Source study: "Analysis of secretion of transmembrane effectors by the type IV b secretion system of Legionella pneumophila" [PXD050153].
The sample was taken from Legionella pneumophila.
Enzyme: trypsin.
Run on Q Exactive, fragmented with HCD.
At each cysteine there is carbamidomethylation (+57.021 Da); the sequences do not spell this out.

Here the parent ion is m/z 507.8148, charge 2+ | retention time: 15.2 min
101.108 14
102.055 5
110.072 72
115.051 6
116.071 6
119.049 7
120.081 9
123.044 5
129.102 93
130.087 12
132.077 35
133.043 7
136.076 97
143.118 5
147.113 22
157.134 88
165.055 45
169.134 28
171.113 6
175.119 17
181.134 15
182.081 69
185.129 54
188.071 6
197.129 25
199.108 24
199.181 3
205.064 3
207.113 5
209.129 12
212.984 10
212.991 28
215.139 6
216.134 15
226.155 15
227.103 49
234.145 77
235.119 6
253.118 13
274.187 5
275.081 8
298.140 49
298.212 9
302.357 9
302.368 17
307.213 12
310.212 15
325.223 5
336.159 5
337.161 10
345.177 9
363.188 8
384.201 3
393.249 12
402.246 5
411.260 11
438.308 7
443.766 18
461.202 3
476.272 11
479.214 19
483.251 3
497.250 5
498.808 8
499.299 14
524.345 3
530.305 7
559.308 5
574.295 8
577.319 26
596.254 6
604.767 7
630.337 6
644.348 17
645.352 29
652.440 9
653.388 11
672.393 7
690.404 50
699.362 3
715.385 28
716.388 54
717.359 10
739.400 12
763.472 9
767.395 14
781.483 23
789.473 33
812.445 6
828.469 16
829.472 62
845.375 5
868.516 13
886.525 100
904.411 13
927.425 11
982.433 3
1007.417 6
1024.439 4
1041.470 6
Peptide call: KPVLTIESK (prob. 99%)
Modifications: none
Formula: C46H83N11O14
Calculated monoisotopic mass: 1013.6121 Da
Share of listed intensity explained: 35%
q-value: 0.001
Protein match: TolA colicin import membrane protein (tolA, Q5ZV68)
Residues: 33-41
Taxon: Legionella pneumophila
Order taken from the database: none
Annotation: 101.108 (a1+); 102.055 (Imm-E); 129.102 (y1-H2O+); 130.087 (y1-NH3+); 147.113 (y1+); 209.129 (b2-NH3+); 216.134 (y2-H2O+); 226.155 (b2+); 234.145 (y2+); 307.213 (b3-H2O+); 310.212 (PVL internal); 325.223 (b3+); 345.177 (y3-H2O+); 363.188 (y3+); 411.260 (PVLT internal); 438.308 (b4+); 443.766 (y8++); 476.272 (y4+); 498.808 (parent-H2O++); 499.299 (parent-NH3++); 524.345 (PVLTI internal); 559.308 (y5-H2O+); 577.319 (y5+); 652.440 (b6+); 653.388 (PVLTIE internal); 672.393 (y6-H2O+); 690.404 (y6+); 763.472 (b7-H2O+); 781.483 (b7+); 789.473 (y7+); 868.516 (b8+); 886.525 (y8+)
Probable second peptide in the scan: AILANQQVR (2+), giving 175.119 (y1+); 185.129 (b2+); 274.187 (y2+); 298.212 (b3+); 402.246 (y3+); 530.305 (y4+); 644.348 (y5+); 715.385 (y6+); 828.469 (y7+)